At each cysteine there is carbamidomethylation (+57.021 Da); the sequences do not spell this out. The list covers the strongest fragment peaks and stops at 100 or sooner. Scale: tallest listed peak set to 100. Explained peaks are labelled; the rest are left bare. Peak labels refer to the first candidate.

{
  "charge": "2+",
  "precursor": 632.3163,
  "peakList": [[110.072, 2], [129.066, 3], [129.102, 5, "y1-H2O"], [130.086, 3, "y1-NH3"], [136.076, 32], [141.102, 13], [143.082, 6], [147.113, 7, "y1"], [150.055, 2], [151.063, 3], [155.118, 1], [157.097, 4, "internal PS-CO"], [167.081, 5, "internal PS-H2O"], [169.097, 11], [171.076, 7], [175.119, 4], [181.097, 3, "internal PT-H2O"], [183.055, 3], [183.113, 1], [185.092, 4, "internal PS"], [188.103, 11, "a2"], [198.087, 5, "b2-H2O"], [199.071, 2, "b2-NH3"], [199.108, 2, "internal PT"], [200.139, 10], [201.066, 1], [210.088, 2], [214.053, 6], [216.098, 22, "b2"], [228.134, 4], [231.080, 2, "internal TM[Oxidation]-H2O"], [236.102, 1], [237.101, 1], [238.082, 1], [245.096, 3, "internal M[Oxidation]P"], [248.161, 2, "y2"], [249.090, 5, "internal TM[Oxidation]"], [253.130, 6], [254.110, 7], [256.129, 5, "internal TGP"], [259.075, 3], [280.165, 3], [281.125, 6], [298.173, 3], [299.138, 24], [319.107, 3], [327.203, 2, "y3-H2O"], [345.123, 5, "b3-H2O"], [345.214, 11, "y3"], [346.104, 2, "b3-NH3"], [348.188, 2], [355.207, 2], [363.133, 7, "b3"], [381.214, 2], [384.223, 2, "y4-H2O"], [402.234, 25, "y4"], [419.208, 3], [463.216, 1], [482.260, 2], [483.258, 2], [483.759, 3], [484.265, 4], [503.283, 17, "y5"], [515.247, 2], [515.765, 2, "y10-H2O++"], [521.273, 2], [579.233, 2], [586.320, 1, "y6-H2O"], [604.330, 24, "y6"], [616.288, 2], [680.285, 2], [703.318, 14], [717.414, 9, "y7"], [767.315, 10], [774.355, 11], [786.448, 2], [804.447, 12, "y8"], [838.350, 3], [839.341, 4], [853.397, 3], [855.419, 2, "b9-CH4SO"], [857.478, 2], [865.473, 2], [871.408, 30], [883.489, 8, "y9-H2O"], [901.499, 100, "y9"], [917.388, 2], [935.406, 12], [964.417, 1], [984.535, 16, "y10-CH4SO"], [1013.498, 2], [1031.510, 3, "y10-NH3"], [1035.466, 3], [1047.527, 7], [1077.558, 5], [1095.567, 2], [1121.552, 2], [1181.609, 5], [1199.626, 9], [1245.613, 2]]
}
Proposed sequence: NTM[Oxidation]PSITTGPTK (prob. 99%)
PTMs: oxidation on M3 | Formula: C52H90N14O20S | Backbone bonds with an ion: 10 of 11 | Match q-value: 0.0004 | Precursor neutral mass: 1262.618 Da

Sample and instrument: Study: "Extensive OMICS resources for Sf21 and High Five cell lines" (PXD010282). Species listed for the study: Spodoptera frugiperda and Trichoplusia ni. Experimental condition: strain: Sf21; material: cells; extract: tryptic peptides, high pH reversed-phase prefractionated; method: MaxQuant Andromeda peak list, HCD FTMS. The proteins were cleaved with trypsin. Multiply charged fragments may be listed at their singly charged m/z, since the data were charge-deconvoluted.